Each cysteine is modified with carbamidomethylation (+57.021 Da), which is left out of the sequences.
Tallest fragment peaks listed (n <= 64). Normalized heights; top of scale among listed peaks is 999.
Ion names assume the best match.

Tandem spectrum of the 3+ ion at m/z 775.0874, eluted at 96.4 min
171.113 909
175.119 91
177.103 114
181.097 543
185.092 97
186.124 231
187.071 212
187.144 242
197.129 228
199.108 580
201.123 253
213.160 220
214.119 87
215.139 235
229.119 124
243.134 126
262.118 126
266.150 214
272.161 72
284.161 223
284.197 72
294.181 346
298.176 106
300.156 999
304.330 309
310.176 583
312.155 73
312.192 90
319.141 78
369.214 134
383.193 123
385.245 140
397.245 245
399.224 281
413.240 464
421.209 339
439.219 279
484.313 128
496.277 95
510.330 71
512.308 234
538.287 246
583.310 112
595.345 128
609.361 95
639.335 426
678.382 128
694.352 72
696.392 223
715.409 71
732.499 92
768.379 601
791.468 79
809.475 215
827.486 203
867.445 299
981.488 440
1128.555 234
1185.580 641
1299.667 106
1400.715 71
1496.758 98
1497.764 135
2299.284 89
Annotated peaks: nothing assigned
Rank 1: unidentified
Measured neutral mass: 2322.240 Da

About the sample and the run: Protein cleavage by trypsin. Source instrument: Q Exactive.